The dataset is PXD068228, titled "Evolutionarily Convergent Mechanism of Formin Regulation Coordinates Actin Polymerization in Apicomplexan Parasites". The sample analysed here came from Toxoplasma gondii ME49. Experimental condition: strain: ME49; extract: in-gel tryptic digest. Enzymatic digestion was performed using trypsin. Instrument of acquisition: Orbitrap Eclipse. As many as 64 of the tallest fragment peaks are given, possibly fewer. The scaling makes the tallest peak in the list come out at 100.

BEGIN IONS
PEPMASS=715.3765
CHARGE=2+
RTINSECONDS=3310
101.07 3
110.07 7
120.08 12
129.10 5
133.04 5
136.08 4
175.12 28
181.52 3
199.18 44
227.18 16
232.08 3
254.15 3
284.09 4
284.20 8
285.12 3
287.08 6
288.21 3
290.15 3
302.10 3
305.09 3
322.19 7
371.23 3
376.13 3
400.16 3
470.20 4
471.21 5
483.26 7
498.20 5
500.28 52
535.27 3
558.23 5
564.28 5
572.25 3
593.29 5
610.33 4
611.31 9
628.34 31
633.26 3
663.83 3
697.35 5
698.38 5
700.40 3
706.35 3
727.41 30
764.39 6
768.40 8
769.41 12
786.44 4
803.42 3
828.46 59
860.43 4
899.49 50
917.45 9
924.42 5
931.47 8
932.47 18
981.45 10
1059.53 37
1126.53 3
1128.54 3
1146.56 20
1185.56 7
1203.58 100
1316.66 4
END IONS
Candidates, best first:
1) LLGSC(cam)ATVQPLDR | 99%
Modifications: carbamidomethylation on C5; Error: -0.7 ppm; From protein: GCN1, putative (TGME49_231480, S8GK91); Taxon: Toxoplasma gondii; Neutral mass: 1428.738 Da; Order not fixed by the main ion series: P10-L11
Matched peaks: 101.07 [Imm-Q] | 133.04 [Imm-C(cam)] | 175.12 [y(1)] | 199.18 [a(2)] | 227.18 [b(2)] | 232.08 [internal C(cam)A] | 284.20 [b(3)] | 287.08 [internal GSC(cam)-H2O] | 290.15 [y(2)] | 305.09 [internal GSC(cam)] | 371.23 [b(4)] | 376.13 [internal GSC(cam)A] | 483.26 [y(4)-NH3] | 500.28 [y(4)] | 593.29 [y(11)-H2O++] | 610.33 [y(5)-H2O] | 611.31 [y(5)-NH3] | 628.34 [y(5)] | 727.41 [y(6)] | 828.46 [y(7)] | 899.49 [y(8)] | 1059.53 [y(9)] | 1128.54 [y(10)-H2O] | 1146.56 [y(10)] | 1185.56 [y(11)-H2O] | 1203.58 [y(11)] | 1316.66 [y(12)]